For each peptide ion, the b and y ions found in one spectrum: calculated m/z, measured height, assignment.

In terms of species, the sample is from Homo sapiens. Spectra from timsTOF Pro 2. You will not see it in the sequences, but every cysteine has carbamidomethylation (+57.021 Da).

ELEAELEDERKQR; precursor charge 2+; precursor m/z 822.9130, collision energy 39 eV
431.272 | 22 (y3) / 572.256 | 49 (b5) / 587.374 | 100 (y4) / 685.340 | 88 (b6) / 716.416 | 20 (y5) / 929.410 | 51 (b8) / 960.486 | 41 (y7) / 1073.570 | 59 (y8)
1202.612 | 73 (y9) / 1470.707 | 59 (b12)

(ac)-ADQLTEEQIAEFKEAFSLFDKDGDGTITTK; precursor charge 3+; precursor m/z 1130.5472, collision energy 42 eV
229.082 | 26 (b2) / 357.140 | 73 (b3) / 470.225 | 100 (b4) / 518.269 | 60 (y10^2) / 571.272 | 72 (b5) / 620.361 | 11 (y6) / 649.317 | 17 (y12^2) / 749.375 | 16 (y14^2)
829.357 | 26 (b7) / 858.428 | 73 (y16^2) / 907.437 | 12 (y9) / 1060.531 | 35 (y19^2) / 1070.500 | 42 (b9) / 1125.052 | 28 (y20^2) / 1160.571 | 58 (y21^2) / 1217.113 | 33 (y22^2)
1281.142 | 34 (y23^2) / 1345.663 | 27 (y24^2) / 1385.640 | 36 (b24^2) / 1410.185 | 12 (y25^2) / 1410.711 | 11 (y13) / 1417.648 | 31 (b12) / 1460.709 | 45 (y26^2) / 1521.217 | 15 (b27^2)
1571.741 | 33 (b28^2) / 1644.812 | 20 (y15)

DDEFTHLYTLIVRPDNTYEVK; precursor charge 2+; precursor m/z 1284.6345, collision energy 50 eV
608.220 | 26 (b5) / 753.378 | 28 (y6) / 858.363 | 56 (b7) / 1021.426 | 58 (b8) / 1447.710 | 100 (b12)

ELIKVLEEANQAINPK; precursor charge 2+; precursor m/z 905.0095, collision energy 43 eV
243.134 | 81 (b2) / 244.166 | 70 (y2) / 356.218 | 41 (b3) / 358.208 | 24 (y3) / 471.293 | 13 (y4) / 484.313 | 26 (b4) / 542.330 | 14 (y5) / 583.381 | 100 (b5)
670.388 | 59 (y6) / 696.465 | 27 (b6) / 784.431 | 35 (y7) / 825.508 | 52 (b7) / 855.468 | 32 (y8) / 954.551 | 12 (b8) / 984.511 | 38 (y9) / 1025.588 | 48 (b9)
1113.553 | 11 (y10) / 1139.631 | 35 (b10) / 1226.638 | 65 (y11) / 1325.706 | 35 (y12) / 1338.726 | 11 (b12) / 1451.810 | 25 (b13) / 1453.801 | 11 (y13) / 1565.853 | 11 (b14)
1566.885 | 12 (y14)

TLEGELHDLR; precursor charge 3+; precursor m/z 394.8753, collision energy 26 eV
270.648 | 24 (y4^2) / 288.203 | 66 (y2) / 403.230 | 52 (y3) / 420.222 | 34 (y7^2) / 540.289 | 100 (y4) / 541.285 | 74 (y9^2) / 653.373 | 28 (y5) / 782.416 | 7 (y6)
839.437 | 37 (y7) / 968.480 | 14 (y8)

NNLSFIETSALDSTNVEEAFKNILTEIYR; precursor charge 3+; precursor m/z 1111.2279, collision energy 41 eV
342.177 | 30 (b3) / 429.209 | 69 (b4) / 576.278 | 40 (b5) / 689.362 | 30 (b6) / 813.430 | 65 (y13^2) / 818.404 | 11 (b7) / 919.452 | 12 (b8) / 1014.026 | 11 (y17^2)
1128.081 | 100 (y19^2) / 1163.600 | 48 (y20^2) / 1207.116 | 92 (y21^2) / 1257.640 | 73 (y22^2) / 1269.622 | 12 (b23^2) / 1322.161 | 24 (y23^2) / 1378.703 | 58 (y24^2) / 1441.209 | 11 (b26^2)
1452.237 | 25 (y25^2) / 1495.753 | 26 (y26^2) / 1496.811 | 63 (y12) / 1497.751 | 29 (b27^2)

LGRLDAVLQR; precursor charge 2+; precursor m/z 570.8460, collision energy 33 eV
303.178 | 28 (y2) / 327.214 | 52 (b3) / 416.262 | 24 (y3) / 515.330 | 33 (y4) / 555.325 | 82 (b5) / 586.367 | 100 (y5) / 626.362 | 26 (b6) / 701.394 | 54 (y6)
725.430 | 35 (b7) / 814.478 | 51 (y7) / 838.515 | 47 (b8) / 966.573 | 24 (b9) / 1027.601 | 39 (y9)

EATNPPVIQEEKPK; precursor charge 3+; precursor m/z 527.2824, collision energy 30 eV
244.166 | 5 (y2) / 372.261 | 18 (y3) / 416.178 | 10 (b4) / 436.248 | 14 (y7^2) / 501.303 | 15 (y4) / 513.230 | 12 (b5) / 534.308 | 32 (y9^2) / 582.835 | 100 (y10^2)
610.283 | 20 (b6) / 630.346 | 23 (y5) / 709.352 | 23 (b7) / 758.404 | 5 (y6) / 871.488 | 21 (y7) / 970.557 | 38 (y8) / 1067.609 | 29 (y9)

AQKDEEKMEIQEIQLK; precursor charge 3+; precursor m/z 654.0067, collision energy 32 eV
328.198 | 71 (b3) / 443.225 | 98 (b4) / 566.308 | 100 (y9^2) / 601.790 | 76 (b10^2) / 701.310 | 96 (b6) / 758.441 | 18 (y6) / 759.398 | 87 (y12^2) / 871.525 | 18 (y7)
880.959 | 75 (y14^2) / 1000.567 | 20 (y8)

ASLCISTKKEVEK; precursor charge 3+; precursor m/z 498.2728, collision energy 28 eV
375.224 | 72 (y3) / 380.732 | 100 (y6^2) / 474.772 | 94 (y8^2) / 611.329 | 36 (y10^2) / 632.361 | 34 (y5) / 667.871 | 42 (y11^2) / 760.456 | 41 (y6) / 861.504 | 80 (y7)
948.536 | 67 (y8) / 1061.620 | 84 (y9) / 1221.651 | 38 (y10)

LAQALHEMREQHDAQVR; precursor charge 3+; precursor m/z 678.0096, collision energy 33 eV
313.187 | 83 (b3) / 384.224 | 28 (b4) / 473.283 | 82 (y4) / 497.308 | 45 (b5) / 525.779 | 86 (b9^2) / 569.789 | 40 (y9^2) / 588.310 | 13 (y5) / 590.301 | 26 (b10^2)
634.367 | 73 (b6) / 635.309 | 40 (y10^2) / 654.330 | 28 (b11^2) / 699.831 | 92 (y11^2) / 725.369 | 14 (y6) / 768.360 | 100 (y12^2) / 780.373 | 47 (b13^2) / 824.902 | 13 (y13^2)
860.421 | 14 (y14^2) / 924.450 | 74 (y15^2) / 959.969 | 36 (y16^2)

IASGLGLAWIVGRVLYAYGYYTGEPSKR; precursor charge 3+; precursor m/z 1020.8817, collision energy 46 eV
469.241 | 42 (y8^2) / 612.372 | 77 (b7) / 647.885 | 100 (b13^2) / 660.815 | 83 (y11^2) / 673.363 | 32 (y6) / 753.961 | 66 (b15^2) / 869.488 | 40 (b9) / 871.012 | 88 (b17^2)
1100.537 | 78 (y9) / 1157.559 | 83 (y10) / 1225.137 | 40 (y21^2) / 1310.190 | 23 (y23^2) / 1320.622 | 55 (y11) / 1438.758 | 43 (y26^2)

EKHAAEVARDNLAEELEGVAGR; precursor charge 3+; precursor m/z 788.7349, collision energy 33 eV
395.204 | 37 (b3) / 402.246 | 42 (y4) / 459.267 | 64 (y5) / 466.241 | 53 (b4) / 537.278 | 13 (b5) / 588.310 | 70 (y6) / 701.394 | 54 (y7) / 703.363 | 76 (b13^2)
765.389 | 13 (b7) / 767.884 | 28 (b14^2) / 800.408 | 30 (y15^2) / 830.437 | 33 (y8) / 849.942 | 28 (y16^2) / 888.947 | 84 (b16^2) / 914.463 | 28 (y17^2) / 949.982 | 54 (y18^2)
959.479 | 45 (y9) / 981.979 | 32 (b18^2) / 985.500 | 100 (y19^2) / 1030.516 | 68 (y10) / 1054.030 | 70 (y20^2) / 1372.670 | 29 (y13)

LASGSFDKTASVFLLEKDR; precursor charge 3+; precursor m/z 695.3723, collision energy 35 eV
387.229 | 38 (y6^2) / 418.241 | 40 (y3) / 460.764 | 39 (y7^2) / 547.283 | 41 (y4) / 660.367 | 31 (y5) / 703.904 | 12 (y12^2) / 906.978 | 43 (y16^2) / 920.520 | 24 (y7)
950.494 | 36 (y17^2) / 986.013 | 100 (y18^2) / 1019.588 | 23 (y8) / 1065.521 | 10 (b11) / 1106.620 | 21 (y9) / 1278.705 | 53 (y11) / 1406.800 | 12 (y12)